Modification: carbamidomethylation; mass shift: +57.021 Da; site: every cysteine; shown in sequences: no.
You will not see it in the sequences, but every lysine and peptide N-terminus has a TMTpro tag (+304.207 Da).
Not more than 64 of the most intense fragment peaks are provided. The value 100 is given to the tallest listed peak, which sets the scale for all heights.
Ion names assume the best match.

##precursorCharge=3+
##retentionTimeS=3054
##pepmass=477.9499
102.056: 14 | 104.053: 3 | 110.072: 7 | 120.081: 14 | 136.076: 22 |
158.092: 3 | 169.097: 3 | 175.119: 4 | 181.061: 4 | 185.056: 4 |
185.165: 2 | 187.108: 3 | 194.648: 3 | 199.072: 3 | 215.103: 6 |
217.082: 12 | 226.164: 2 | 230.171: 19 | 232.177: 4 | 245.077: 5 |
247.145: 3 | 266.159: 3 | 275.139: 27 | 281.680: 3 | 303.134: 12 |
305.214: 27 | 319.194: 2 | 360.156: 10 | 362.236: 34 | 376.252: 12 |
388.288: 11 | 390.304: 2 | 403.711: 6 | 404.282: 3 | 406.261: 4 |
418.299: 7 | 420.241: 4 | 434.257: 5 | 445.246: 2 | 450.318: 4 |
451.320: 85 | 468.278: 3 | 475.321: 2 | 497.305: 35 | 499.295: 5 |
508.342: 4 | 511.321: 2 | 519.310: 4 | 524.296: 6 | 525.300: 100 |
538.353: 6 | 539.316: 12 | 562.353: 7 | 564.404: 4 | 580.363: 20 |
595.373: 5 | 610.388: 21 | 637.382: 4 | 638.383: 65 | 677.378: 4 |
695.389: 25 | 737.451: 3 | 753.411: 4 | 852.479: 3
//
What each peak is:
m/z 102.06: immonium E
m/z 136.08: immonium Y
m/z 187.11: VD-28 internal
m/z 215.10: VD internal
m/z 217.08: DE-28 internal
m/z 226.16: y1^2
m/z 245.08: DE internal
m/z 281.68: y2-18^2
m/z 305.21: tag ion
m/z 362.24: b1
m/z 451.32: y1
m/z 497.31: a2
m/z 525.30: b2
m/z 562.35: y2-18
m/z 580.36: y2
m/z 610.39: a3
m/z 638.38: b3
m/z 677.38: y3-18
m/z 695.39: y3
m/z 737.45: b4
m/z 852.48: b5
Ranked matches:
- GYLVDEK, probability 95%
Modifications: only the fixed ones | Formula: C53[13C]14H108N10[15N]4O19 | Calculated mass: 1430.8266 Da | Bonds covered: 6 of 6 | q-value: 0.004 | Order taken from the database: none

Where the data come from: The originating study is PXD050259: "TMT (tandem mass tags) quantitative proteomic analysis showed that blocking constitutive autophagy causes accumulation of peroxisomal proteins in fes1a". Sampled organism(s): Arabidopsis thaliana. Recorded for this sample: material: seedlings; medium: MS solid medium. The protein sample was treated with trypsin for digestion. MS/MS on Q Exactive HF, fragmentation by HCD.